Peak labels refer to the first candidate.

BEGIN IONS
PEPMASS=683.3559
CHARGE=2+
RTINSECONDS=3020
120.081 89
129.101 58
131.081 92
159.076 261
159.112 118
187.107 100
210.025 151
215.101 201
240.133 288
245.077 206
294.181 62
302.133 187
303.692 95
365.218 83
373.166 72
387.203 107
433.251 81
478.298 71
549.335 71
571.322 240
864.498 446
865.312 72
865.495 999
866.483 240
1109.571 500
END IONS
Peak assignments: y2 = 294.181; y3 = 365.218; y4 = 478.298; y5 = 549.335; y8 = 864.498; b2 = 159.076; b4 = 373.166; y1-H2O = 129.101; b3-H2O = 240.133; a2 = 131.081; int. SVD = 302.133; int. PFAA = 387.203; int. PFAALA = 571.322; imm F = 120.081
Plausible peptides:
1. ASVDEPFAALAFK, confident, 99%
Modifications: none
Formula: C64H96N14O19
Theoretical neutral mass: 1364.6976 Da
Precursor error: -0.3 ppm
Share of listed intensity explained: 44%
Bond coverage: 7 of 12
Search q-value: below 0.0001
Protein: Elongation factor G (fusA, A0A9R0NRC4)
Order not shown by the fragments: A1-S2, V3-D4, P6-A8, F12-K13

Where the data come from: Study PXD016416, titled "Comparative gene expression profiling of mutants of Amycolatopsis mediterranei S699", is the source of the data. The sample is from Amycolatopsis mediterranei S699. Experimental condition: material: cells. Protease used: trypsin. Measurements were performed with Q Exactive as the instrument.